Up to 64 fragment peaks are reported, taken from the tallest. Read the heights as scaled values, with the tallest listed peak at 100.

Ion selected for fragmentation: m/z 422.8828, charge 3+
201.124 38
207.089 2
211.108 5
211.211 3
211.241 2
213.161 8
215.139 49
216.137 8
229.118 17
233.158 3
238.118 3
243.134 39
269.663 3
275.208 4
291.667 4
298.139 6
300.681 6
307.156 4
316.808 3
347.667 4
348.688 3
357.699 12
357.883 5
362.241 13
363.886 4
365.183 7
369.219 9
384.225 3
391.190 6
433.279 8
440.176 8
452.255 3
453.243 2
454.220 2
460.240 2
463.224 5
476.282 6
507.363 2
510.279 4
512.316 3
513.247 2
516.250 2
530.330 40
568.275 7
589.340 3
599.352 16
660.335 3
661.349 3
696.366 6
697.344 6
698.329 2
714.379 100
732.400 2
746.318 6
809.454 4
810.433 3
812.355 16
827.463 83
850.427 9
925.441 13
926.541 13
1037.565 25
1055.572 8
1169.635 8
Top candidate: IEVLDS[Phospho]PASKK
Confidence: confident
Calculated mass: 1265.6268 Da | Precursor mass error: -0.2 ppm | Matched intensity: 71% | Bonds covered: 7 of 10 | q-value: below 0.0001 | Species: Homo sapiens | Precursor neutral mass: 1265.627 Da | Order not fixed by the main ion series: I1-E2, D5-S6
Fragment assignments:
201.124 38 int. EV-CO
207.089 2 ?
211.108 5 int. EV-H2O
211.211 3 ?
211.241 2 ?
213.161 8 int. VL
215.139 49 a2
216.137 8 int. SK
229.118 17 int. EV
233.158 3 ?
238.118 3 ?
243.134 39 b2
269.663 3 ?
275.208 4 y2
291.667 4 ?
298.139 6 ?
300.681 6 ?
307.156 4 ?
316.808 3 ?
347.667 4 ?
348.688 3 ?
357.699 12 ?
357.883 5 ?
362.241 13 y3
363.886 4 ?
365.183 7 ?
369.219 9 ?
384.225 3 int. PASK
391.190 6 ?
433.279 8 y4
440.176 8 ?
452.255 3 ?
453.243 2 ?
454.220 2 y8-H2O^2
460.240 2 ?
463.224 5 y8^2
476.282 6 ?
507.363 2 ?
510.279 4 ?
512.316 3 y5-H2O
513.247 2 ?
516.250 2 ?
530.330 40 y5
568.275 7 y10-H2O^2
589.340 3 ?
599.352 16 y6-H3PO4
660.335 3 ?
661.349 3 ?
696.366 6 ?
697.344 6 ?
698.329 2 ?
714.379 100 y7-H3PO4
732.400 2 ?
746.318 6 ?
809.454 4 ?
810.433 3 ?
812.355 16 y7
827.463 83 y8-H3PO4
850.427 9 ?
925.441 13 y8
926.541 13 y9-H3PO4
1037.565 25 ?
1055.572 8 y10-H3PO4
1169.635 8 ?

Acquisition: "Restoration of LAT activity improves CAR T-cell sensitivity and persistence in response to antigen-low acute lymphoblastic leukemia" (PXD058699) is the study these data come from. Material from Homo sapiens was analysed. Protease: trypsin. The mass spectrometer used for acquisition was Q Exactive HF-X. These are deconvoluted peaks, so an ion of higher charge, the precursor included, can appear at its 1+ m/z.